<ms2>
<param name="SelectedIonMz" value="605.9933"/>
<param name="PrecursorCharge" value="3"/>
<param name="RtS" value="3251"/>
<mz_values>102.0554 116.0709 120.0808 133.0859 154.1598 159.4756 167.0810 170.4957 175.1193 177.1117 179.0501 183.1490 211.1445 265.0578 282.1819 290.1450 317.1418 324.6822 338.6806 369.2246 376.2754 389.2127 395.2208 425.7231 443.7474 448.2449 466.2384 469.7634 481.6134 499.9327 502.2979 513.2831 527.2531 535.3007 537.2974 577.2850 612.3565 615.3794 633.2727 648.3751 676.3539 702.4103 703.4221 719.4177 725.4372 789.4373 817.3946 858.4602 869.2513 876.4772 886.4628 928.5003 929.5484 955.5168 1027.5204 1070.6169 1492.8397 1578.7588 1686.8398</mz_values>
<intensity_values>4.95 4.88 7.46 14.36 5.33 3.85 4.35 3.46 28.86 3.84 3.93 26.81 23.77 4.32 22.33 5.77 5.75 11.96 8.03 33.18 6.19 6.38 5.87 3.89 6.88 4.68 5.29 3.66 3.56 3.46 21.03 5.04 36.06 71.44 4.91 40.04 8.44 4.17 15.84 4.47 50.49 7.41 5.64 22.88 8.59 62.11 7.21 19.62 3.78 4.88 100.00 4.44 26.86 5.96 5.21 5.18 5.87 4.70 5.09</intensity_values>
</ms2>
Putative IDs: {"[TMT6plex]-AM[Oxidation]EVLPLALPS[Phospho]PPR": "99%"}
Matched intensity: 57%
Bonds covered: 9 of 13
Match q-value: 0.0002
From protein: ATPase family, AAA domain containing 2B (Atad2b, E9Q166)
Taxon: Mus musculus
Order not shown by the fragments: A1-M2, P6-L7, P10-S11
Fragment matches: 102.0554 is Imm-E; 175.1193 is y1; 183.1490 is internal LP-CO; 211.1445 is internal LP; 265.0578 is internal PS[Phospho]; 282.1819 is internal PLA; 317.1418 is y5^2+; 369.2246 is y3; 448.2449 is b2; 513.2831 is b3-CH4SO; 535.3007 is y5-H3PO4; 577.2850 is b3; 612.3565 is b4-CH4SO; 633.2727 is y5; 648.3751 is y6-H3PO4; 676.3539 is b4; 719.4177 is y7-H3PO4; 725.4372 is b5-CH4SO; 789.4373 is b5; 817.3946 is y7; 929.5484 is y9-H3PO4; 1070.6169 is b8

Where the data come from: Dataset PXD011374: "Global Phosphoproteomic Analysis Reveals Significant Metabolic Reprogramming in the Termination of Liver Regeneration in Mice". The sample material stems from Mus musculus. The study maps protein phosphorylation in mouse liver at day 5 after partial hepatectomy, the termination phase of liver regeneration. It compares this with control liver. Samples were TMT-labelled and pooled, fractionated by high-pH reverse-phase chromatography, and phosphopeptides were enriched before LC-MS/MS. The sample: material: liver; extract: phosphopeptides (IMAC enrichment). Proteins were digested with trypsin. The spectra come from Q Exactive Plus, and fragmentation was by HCD.